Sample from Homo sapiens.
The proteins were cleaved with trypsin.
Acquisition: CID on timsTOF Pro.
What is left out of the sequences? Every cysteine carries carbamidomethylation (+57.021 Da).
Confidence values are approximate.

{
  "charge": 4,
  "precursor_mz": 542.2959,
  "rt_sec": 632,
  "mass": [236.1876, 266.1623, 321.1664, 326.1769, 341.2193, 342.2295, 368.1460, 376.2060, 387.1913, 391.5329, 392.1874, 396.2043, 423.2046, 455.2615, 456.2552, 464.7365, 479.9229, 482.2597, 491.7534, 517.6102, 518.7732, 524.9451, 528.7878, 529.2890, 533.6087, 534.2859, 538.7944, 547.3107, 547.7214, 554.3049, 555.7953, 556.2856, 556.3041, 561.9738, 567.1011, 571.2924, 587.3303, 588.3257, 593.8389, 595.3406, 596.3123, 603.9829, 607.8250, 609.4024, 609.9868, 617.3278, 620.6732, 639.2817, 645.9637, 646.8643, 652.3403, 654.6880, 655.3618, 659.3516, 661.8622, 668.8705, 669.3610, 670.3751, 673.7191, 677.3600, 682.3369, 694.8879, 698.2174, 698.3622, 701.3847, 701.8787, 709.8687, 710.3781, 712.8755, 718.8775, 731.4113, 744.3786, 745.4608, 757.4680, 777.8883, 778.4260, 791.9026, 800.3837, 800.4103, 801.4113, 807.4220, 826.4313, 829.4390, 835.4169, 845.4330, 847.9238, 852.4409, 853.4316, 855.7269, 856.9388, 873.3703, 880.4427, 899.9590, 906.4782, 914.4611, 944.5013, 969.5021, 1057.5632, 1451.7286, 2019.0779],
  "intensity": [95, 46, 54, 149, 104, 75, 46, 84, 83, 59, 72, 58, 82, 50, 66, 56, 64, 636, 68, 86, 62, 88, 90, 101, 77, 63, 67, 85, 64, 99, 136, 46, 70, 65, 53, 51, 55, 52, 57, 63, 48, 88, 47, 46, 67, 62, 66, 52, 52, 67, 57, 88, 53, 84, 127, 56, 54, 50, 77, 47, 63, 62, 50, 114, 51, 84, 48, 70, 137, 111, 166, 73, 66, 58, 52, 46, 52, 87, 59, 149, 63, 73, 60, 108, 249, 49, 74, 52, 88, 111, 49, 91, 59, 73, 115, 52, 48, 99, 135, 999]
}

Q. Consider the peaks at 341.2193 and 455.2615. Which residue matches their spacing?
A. Taking the difference yields 114.0422, in agreement with asparagine (N), residue mass 114.0429.

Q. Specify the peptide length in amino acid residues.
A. 19 residues long.

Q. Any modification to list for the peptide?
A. No reportable modification.

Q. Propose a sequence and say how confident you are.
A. FGLAREGNHKPIDYLNPPK
Assignment confidence: 99%

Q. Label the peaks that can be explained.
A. y3 at 341.22, y4 at 455.26, y6 at 731.41, y9 2+ at 528.79, y17 3+ at 654.69, y18 at 2019.08, b8 at 845.43, b9 2+ at 491.75, b10 2+ at 555.80, b14 3+ at 533.61, b13-NH3 2+ at 709.87, y9 2+ isotope at 529.29